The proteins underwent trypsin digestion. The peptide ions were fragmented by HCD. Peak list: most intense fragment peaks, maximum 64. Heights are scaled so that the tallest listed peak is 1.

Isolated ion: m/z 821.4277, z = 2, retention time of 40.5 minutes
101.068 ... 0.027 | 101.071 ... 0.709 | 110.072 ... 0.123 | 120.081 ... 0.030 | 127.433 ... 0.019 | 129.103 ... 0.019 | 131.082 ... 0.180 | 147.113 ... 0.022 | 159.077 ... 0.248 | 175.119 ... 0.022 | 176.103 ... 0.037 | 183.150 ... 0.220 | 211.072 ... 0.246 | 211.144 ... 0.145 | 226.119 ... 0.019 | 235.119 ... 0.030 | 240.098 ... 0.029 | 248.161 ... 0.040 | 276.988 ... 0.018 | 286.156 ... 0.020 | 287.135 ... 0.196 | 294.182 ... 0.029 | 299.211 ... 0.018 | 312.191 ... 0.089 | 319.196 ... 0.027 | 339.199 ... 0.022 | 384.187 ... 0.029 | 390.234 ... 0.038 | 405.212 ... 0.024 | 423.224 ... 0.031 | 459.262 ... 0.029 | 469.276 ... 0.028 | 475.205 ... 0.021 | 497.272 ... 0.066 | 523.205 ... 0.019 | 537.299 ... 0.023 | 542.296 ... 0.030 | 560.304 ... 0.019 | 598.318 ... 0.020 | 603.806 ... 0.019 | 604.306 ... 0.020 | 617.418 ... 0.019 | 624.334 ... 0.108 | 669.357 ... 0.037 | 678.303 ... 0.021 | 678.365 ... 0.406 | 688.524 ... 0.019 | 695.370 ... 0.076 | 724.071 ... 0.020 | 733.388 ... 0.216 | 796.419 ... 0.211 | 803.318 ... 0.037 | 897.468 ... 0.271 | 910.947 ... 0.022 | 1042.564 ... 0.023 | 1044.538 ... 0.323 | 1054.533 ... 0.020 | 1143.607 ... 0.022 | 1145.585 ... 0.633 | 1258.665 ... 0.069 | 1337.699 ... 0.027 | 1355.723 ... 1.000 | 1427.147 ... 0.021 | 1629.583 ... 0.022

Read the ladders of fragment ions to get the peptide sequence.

A precursor at m/z 821.4277 with charge 2+ means a neutral mass of 1640.841 Da.

y series | from C-terminus | start H2O + H+ (19.018):
y1 147.113: +128.095 = K
y2 248.161: +101.048 = T
y3 319.196: +71.035 = A
y4 390.234: +71.038 = A
y5 537.299: +147.065 = F
y6 624.334: +87.035 = S
y7 695.370: +71.036 = A
y8 796.419: +101.049 = T
y9 897.468: +101.049 = T
y10 1044.538: +147.070 = F
y11 1145.585: +101.047 = T
y12 1258.665: +113.080 = L/I
y13 1355.723: +97.058 = P
Step from the last y ion to MH+: 286.13 = an unassigned stretch

b series, reading in from the N-terminus, initial value a proton (1.007):
b2 159.077: +158.070 = possibly A + S, or G + T (order not shown)
b3 287.135: +128.058 = Q
b4 384.187: +97.052 = P
b5 497.272: +113.085 = L/I
b6 598.318: +101.046 = T

Putting the steps together: <158.070>QPLTFTTASFAATK. This is not a full sequence. Read L as L or I.

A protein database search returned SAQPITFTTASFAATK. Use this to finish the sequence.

SA weighs 158.069, for the gap of 158.070.
Its calculated mass is 1640.841 Da, and the precursor gives 1640.841.

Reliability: 0.99
Identified fragments: 101.071 imm(Q), 120.081 imm(F), 129.103 y(1)-H2O, 131.082 a(2), 147.113 y(1), 159.077 b(2), 183.150 PI-CO internal, 211.144 PI internal, 226.119 QP internal, 248.161 y(2), 287.135 b(3), 294.182 PIT-H2O internal, 312.191 PIT internal, 319.196 y(3), 384.187 b(4), 390.234 y(4), 459.262 PITF internal, 469.276 a(5), 497.272 b(5), 537.299 y(5), 560.304 PITFT internal, 598.318 b(6), 624.334 y(6), 669.357 y(13)-H2O^2+, 678.365 y(13)^2+, 695.370 y(7), 733.388 y(14)-H2O^2+, 796.419 y(8), 897.468 y(9), 1044.538 y(10), 1145.585 y(11), 1258.665 y(12), 1337.699 y(13)-H2O, 1355.723 y(13)